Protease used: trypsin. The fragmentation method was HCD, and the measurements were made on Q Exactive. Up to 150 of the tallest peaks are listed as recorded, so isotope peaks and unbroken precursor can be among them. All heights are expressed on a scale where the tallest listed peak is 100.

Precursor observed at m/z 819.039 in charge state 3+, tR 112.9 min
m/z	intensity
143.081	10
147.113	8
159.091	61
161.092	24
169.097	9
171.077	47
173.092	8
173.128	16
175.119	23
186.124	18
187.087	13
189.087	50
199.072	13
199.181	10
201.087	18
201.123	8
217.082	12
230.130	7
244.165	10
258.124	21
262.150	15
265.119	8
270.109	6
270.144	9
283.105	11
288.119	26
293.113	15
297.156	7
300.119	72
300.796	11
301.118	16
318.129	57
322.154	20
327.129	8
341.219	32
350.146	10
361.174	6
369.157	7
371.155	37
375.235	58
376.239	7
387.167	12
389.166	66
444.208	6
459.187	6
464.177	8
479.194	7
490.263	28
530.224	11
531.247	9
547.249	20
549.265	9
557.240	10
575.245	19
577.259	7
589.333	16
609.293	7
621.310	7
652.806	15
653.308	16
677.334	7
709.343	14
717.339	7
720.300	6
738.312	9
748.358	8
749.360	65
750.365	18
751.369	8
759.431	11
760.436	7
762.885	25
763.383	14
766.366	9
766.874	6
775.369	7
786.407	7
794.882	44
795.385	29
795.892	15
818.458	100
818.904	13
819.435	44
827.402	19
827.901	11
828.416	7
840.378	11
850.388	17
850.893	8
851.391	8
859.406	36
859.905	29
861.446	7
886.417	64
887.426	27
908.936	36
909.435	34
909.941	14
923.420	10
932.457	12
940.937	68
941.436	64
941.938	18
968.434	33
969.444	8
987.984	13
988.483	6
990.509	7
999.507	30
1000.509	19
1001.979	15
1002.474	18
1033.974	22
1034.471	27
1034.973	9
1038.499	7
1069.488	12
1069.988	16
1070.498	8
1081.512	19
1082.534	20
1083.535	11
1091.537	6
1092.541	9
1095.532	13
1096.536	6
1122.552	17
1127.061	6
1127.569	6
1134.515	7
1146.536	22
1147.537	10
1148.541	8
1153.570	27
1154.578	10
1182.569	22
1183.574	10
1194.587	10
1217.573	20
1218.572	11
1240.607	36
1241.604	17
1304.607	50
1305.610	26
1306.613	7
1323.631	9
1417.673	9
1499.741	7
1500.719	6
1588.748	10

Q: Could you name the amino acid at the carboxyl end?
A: Arginine (R)

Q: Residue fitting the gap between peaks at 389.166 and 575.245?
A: It works out to 186.079, which fits tryptophan (W) (residue mass 186.079).

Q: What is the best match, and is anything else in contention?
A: TSEAWYEGNLSAM(+15.99)LHC(+57.02)VDLSR
Match confidence: 99%
Next best: -

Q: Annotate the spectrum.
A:
175.119 → y1
262.150 → y2
375.235 → y3
490.263 → y4
589.333 → y5
749.360 → y6
886.417 → y7
999.507 → y8
1146.536 → y9
1217.573 → y10
609.293 → y10++
1304.607 → y11
652.806 → y11++
1417.673 → y12
709.343 → y12++
766.366 → y13++
1588.748 → y14
794.882 → y14++
859.406 → y15++
940.937 → y16++
1033.974 → y17++
1069.488 → y18++
189.087 → b2
318.129 → b3
389.166 → b4
575.245 → b5
738.312 → b6
1082.534 → y9-CH4SO
1153.570 → y10-CH4SO
1240.607 → y11-CH4SO
762.885 → y14-CH4SO++
827.402 → y15-CH4SO++
850.388 → y15-H2O++
908.936 → y16-CH4SO++
1001.979 → y17-CH4SO++
171.077 → b2-H2O
300.119 → b3-H2O
371.155 → b4-H2O
557.240 → b5-H2O
720.300 → b6-H2O
161.092 → a2
361.174 → a4
547.249 → a5
173.092 → internal EA-CO
173.128 → internal LS-CO
199.072 → internal SE-H2O
201.087 → internal EA
201.123 → internal LS
217.082 → internal SE
230.130 → internal AW-CO
258.124 → internal AW
265.119 → internal YE-CO
270.109 → internal SEA-H2O
288.119 → internal SEA
293.113 → internal YE
322.154 → internal WY-CO
350.146 → internal WY
369.157 → internal EAW-H2O
387.167 → internal EAW
464.177 → internal YEGN
479.194 → internal WYE
159.091 → Imm-W
376.239 → y3 M+1
653.308 → y11++ M+1
750.365 → y6 M+1
751.369 → y6 M+2
763.383 → y14-CH4SO++ M+1
766.874 → y13++ M+1
795.385 → y14++ M+1
795.892 → y14++ M+2
827.901 → y15-CH4SO++ M+1
850.893 → y15-H2O++ M+1
851.391 → y15-H2O++ M+2
859.905 → y15++ M+1
887.426 → y7 M+1
909.435 → y16-CH4SO++ M+1
909.941 → y16-CH4SO++ M+2
941.436 → y16++ M+1
941.938 → y16++ M+2
1000.509 → y8 M+1
1002.474 → y17-CH4SO++ M+1
1034.471 → y17++ M+1
1034.973 → y17++ M+2
1069.988 → y18++ M+1
1070.498 → y18++ M+2
1083.535 → y9-CH4SO M+1
1147.537 → y9 M+1
1148.541 → y9 M+2
1154.578 → y10-CH4SO M+1
1218.572 → y10 M+1
1241.604 → y11-CH4SO M+1
1305.610 → y11 M+1
1306.613 → y11 M+2

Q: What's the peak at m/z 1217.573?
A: m/z 1217.573 is due to y10, that is, the last 10 residues (AMLHCVDLSR), charge 1+.

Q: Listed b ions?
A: b2, b3, b4, b5 and b6.

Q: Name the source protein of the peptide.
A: Hydroxyproline dehydrogenase (Prodh2, Q2V057), residues 123 to 143.

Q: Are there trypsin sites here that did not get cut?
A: There are none.